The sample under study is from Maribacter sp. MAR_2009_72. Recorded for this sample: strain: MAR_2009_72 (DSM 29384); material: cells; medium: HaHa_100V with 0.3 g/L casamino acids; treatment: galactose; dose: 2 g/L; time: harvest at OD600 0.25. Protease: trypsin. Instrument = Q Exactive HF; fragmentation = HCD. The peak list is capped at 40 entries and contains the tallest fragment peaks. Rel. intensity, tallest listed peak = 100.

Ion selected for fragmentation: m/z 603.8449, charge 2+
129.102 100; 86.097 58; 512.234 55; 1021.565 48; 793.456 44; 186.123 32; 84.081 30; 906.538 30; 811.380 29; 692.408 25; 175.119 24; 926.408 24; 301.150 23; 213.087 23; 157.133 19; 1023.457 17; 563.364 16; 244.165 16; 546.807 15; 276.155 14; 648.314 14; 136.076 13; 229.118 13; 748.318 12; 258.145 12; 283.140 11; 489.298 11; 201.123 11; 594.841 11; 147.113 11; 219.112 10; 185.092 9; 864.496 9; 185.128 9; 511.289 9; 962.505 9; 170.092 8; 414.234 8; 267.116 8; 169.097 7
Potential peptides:
#1 GKDLTEFIKR (high, 99%)
Modified residues: none
Chemical formula: C54H91N15O16
Explained intensity: 49%
Bond coverage: 6 of 9
Observed mass: 1205.675 Da
Order not fixed by the main ion series: G1-K2, F7-K9
Annotated peaks:
ion	m/z
imm. L/I	86.097
y8	1021.565
y6	793.456
b2	186.123
imm. K-NH3	84.081
y7	906.538
y5	692.408
y1	175.119
b3	301.150
y4	563.364
DL internal	229.118
b5++	258.145
b3-H2O	283.140
DL-CO internal	201.123
parent-H2O++	594.841
y8++	511.289
b4	414.234
b2-NH3	169.097